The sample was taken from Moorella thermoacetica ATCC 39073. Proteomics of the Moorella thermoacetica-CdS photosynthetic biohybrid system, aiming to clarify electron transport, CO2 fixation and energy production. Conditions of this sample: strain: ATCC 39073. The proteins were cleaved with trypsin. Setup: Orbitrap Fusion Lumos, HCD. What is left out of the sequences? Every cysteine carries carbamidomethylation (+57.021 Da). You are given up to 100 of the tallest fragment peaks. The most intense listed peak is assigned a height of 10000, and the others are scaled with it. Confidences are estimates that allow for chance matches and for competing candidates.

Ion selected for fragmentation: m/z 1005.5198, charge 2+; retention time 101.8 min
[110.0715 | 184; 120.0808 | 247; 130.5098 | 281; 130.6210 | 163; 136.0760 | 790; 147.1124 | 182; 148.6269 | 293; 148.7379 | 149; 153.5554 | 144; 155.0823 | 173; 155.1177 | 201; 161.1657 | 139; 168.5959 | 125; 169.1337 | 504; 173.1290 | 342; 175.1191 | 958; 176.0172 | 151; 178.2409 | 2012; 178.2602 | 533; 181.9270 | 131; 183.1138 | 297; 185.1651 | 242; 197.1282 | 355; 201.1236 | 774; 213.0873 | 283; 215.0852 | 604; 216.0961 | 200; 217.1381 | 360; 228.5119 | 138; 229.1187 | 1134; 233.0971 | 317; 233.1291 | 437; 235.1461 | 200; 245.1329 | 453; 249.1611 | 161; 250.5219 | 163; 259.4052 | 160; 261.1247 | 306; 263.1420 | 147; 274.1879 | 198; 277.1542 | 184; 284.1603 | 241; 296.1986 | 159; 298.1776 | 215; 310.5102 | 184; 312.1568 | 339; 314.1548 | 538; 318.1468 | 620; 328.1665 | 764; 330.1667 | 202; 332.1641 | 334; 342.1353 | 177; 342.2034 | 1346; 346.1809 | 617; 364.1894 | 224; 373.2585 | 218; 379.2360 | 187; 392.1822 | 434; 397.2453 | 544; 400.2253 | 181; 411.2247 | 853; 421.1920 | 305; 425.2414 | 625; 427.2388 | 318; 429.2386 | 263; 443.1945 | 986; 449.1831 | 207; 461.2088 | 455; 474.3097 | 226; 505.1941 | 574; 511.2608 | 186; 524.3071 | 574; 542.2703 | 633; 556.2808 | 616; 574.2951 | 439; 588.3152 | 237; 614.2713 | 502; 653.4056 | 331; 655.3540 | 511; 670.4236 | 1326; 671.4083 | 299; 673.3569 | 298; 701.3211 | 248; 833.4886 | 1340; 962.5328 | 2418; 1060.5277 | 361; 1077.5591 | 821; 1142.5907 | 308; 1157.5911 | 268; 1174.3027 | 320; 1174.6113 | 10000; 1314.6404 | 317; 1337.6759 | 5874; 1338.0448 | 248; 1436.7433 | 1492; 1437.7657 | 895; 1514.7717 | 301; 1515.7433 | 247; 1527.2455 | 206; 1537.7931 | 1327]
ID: LDLMTVYPDEYPVTVVR
Certainty: near certain
Other contenders: -
Matched intensity: 67% | Measured neutral mass: 2009.025 Da | Order not fixed by the main ion series: L1-D2, P12-T14
What each peak is: 175.1191 y(1), 274.1879 y(2), 373.2585 y(3), 670.4236 y(6), 833.4886 y(7), 962.5328 y(8), 1077.5591 y(9), 1174.6113 y(10), 1337.6759 y(11), 1436.7433 y(12), 1537.7931 y(13), 229.1187 b(2), 342.2034 b(3), 574.2951 b(5), 673.3569 b(6), 653.4056 y(6)-NH3, 1060.5277 y(9)-NH3, 1157.5911 y(10)-NH3, 556.2808 b(5)-H2O, 655.3540 b(6)-H2O, 201.1236 a(2), 169.1337 internal-PV-CO, 197.1282 internal-PV, 213.0873 internal-PD, 215.0852 internal-MT-H2O, 217.1381 internal-LM-CO, 233.0971 internal-MT, 233.1291 internal-YP-CO, 235.1461 internal-VY-CO, 245.1329 internal-LM, 261.1247 internal-YP, 263.1420 internal-VY, 298.1776 internal-PVT, 314.1548 internal-MTV-H2O, 332.1641 internal-MTV, 346.1809 internal-LMT, 364.1894 internal-TVY, 397.2453 internal-PVTV, 461.2088 internal-DLMT, 505.1941 internal-YPDE, 136.0760 immonium Y